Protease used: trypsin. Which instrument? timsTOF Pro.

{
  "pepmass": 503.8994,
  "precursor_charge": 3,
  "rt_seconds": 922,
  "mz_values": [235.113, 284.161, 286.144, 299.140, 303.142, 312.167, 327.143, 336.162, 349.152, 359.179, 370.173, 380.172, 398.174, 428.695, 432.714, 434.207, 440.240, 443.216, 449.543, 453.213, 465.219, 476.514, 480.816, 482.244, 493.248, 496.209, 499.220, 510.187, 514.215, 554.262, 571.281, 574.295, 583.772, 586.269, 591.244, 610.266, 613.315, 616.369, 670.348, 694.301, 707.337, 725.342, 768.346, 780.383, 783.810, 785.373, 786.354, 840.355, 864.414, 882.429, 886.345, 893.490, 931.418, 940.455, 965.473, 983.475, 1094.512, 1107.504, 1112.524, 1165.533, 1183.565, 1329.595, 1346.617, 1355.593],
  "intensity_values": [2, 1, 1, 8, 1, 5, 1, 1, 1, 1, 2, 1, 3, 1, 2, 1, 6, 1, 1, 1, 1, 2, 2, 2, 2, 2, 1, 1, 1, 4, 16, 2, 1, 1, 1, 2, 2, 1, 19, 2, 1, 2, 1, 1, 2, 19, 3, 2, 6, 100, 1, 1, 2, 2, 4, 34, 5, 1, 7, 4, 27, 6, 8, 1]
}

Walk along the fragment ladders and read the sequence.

The precursor has m/z 503.8994 and charge 3+, which gives a neutral mass of 1508.676 Da.

y ladder as read from the C-terminus, with water plus a proton (19.018) as the base:
y? 440.240: +421.222 = an unread stretch
y? 571.281: +131.041 = M
y? 670.348: +99.067 = V
y? 785.373: +115.025 = D
y? 882.429: +97.056 = P
y? 983.475: +101.046 = T
y? 1112.524: +129.049 = E
y? 1183.565: +71.041 = A
y? 1346.617: +163.052 = Y
End of the y ladder to MH+: 163.07 = Y

For the b series, read from the N-terminus and start from a proton (1.007):
b? 398.174: +397.167 = an unread stretch
b? 840.355: +442.181 = an unread stretch

That gives YYAETPDVM(421.222 Da); these steps do not settle the rest.

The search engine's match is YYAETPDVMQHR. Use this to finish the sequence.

- QHR: calculated 421.219, observed 421.222
The whole peptide comes to 1508.672 Da, against 1508.676 measured.

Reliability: confident, 99%
Marked peaks: 286.14 = y4 2+, 299.14 = a2, 359.18 = int(VMQ), 370.17 = a3, 398.17 = b3, 432.71 = y7-H2O 2+, 440.24 = y3, 449.54 = y11 3+, 554.26 = y4-NH3, 571.28 = y4, 583.77 = y10-NH3 2+, 610.27 = b5-H2O, 670.35 = y5, 768.35 = y6-NH3, 785.37 = y6, 840.36 = b7, 864.41 = y7-H2O, 882.43 = y7, 965.47 = y8-H2O, 983.48 = y8, 1094.51 = y9-H2O, 1112.52 = y9, 1165.53 = y10-H2O, 1183.57 = y10, 1329.60 = y11-NH3, 1346.62 = y11